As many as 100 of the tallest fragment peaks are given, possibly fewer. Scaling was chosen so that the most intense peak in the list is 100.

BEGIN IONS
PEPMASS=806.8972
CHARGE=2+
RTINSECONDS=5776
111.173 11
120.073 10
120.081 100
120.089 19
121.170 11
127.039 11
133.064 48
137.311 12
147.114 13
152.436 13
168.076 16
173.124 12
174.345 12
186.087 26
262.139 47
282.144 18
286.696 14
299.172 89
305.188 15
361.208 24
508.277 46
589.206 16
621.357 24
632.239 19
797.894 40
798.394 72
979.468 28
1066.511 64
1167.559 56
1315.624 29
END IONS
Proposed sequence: QGLFTSDQDLFVDK
Estimated confidence: 0.99
Mods: none | Precursor neutral mass: 1611.780 Da | Stretches of unproven order: Q1-G2, D7-D9
Assigned peaks:
| m/z | ion |
|---|---|
| 120.081 | imm(F) |
| 147.114 | y1 |
| 168.076 | b2-H2O |
| 186.087 | b2 |
| 262.139 | y2 |
| 282.144 | b3-NH3 |
| 299.172 | b3 |
| 361.208 | y3 |
| 508.277 | y4 |
| 621.357 | y5 |
| 797.894 | prec-H2O 2+ |
| 798.394 | prec-NH3 2+ |
| 979.468 | y8 |
| 1066.511 | y9 |
| 1167.559 | y10 |

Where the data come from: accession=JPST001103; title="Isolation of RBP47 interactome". The sample is from Arabidopsis thaliana. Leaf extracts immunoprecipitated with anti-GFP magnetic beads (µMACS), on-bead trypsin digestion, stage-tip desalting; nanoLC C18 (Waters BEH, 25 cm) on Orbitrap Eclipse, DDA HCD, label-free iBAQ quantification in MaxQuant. Proteins were subjected to digestion with trypsin.